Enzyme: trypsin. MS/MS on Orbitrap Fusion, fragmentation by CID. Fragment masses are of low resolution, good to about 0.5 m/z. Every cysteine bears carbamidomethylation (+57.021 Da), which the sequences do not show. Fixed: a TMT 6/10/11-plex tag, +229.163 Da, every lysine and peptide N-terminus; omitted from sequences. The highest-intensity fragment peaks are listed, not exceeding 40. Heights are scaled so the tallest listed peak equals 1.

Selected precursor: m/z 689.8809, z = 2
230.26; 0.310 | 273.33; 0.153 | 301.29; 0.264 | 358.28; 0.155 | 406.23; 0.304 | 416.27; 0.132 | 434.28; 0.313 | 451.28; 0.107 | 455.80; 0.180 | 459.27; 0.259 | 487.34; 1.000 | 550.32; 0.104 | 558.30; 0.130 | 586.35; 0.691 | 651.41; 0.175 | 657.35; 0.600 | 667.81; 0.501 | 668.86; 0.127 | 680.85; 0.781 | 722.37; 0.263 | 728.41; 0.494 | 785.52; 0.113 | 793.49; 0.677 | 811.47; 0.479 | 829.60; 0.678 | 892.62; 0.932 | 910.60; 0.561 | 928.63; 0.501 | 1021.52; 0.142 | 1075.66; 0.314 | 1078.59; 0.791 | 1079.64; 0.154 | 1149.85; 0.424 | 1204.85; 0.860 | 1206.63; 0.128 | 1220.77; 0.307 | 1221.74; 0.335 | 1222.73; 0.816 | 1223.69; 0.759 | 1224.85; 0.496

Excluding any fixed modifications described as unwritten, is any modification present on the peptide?
Negative.

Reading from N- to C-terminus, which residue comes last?
Arginine, written R.

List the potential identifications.
AGEVAATVFER
Probability correct: 0.99
Other contenders: none in contention

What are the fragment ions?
{"451.28": "y3+", "550.32": "y4+", "651.41": "y5+", "722.37": "y6+", "793.49": "y7+", "892.62": "y8+", "1021.52": "y9+", "1078.59": "y10+", "301.29": "b1+", "358.28": "b2+", "487.34": "b3+", "586.35": "b4+", "657.35": "b5+", "728.41": "b6+", "829.60": "b7+", "928.63": "b8+", "1075.66": "b9+", "1204.85": "b10+", "811.47": "b7-H2O+", "910.60": "b8-H2O+", "273.33": "a1+", "459.27": "a3+", "558.30": "a4+", "680.85": "p-H2O++", "1079.64": "y10+ iso1"}